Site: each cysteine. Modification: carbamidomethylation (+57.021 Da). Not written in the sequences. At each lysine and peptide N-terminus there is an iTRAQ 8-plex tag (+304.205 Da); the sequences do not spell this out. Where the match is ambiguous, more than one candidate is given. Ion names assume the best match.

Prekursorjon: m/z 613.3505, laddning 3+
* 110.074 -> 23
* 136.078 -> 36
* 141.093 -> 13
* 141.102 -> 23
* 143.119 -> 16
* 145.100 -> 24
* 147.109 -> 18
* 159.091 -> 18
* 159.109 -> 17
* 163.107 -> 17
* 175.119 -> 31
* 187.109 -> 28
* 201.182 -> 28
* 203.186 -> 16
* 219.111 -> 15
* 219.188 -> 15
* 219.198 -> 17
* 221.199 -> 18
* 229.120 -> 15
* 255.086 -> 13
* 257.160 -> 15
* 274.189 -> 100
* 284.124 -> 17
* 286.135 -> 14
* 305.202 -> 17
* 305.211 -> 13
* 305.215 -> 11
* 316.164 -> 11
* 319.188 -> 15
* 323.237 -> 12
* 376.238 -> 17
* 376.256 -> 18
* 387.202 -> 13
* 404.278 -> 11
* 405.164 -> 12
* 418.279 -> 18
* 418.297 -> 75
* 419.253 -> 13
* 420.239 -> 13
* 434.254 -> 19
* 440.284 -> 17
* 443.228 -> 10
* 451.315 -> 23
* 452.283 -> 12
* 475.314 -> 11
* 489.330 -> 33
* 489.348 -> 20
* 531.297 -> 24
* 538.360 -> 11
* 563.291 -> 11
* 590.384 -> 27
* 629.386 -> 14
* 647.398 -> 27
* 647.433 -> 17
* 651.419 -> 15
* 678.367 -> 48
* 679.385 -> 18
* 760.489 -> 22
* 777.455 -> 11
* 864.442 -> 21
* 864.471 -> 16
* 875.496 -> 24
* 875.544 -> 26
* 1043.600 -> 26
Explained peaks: 175.119 y1, 274.189 y2, 531.297 y5, 678.367 y6, 864.471 y8, 418.297 b1, 489.330 b2, 590.384 b3, 647.398 b4, 760.489 b5, 257.160 y2-NH3, 443.228 y4-NH3, 629.386 b4-H2O, 1043.600 b8-H2O, 305.215 cleaved tag
Best candidate: LATGIDVSVFAADVR (near certain, 99%)
PTMs: only the fixed ones
Formula: C75[13C]7H136N21[15N]O25
Theoretical neutral mass: 1837.0252 Da
Mass error: +2.4 ppm
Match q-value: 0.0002
Measured neutral mass: 1837.030 Da
Residues whose order the peaks leave open: D6-V7, S8-V9, A11-D13

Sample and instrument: Species sampled: Arachis hypogaea. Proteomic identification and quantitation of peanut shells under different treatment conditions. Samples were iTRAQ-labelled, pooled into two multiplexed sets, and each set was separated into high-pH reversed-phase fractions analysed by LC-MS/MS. Sample conditions: run type: fraction series; material: shell; extract: high-pH reversed-phase peptide fraction; itraq channels: mixed treatment conditions. Proteolytic enzyme: trypsin. MS instrument: TripleTOF 5600.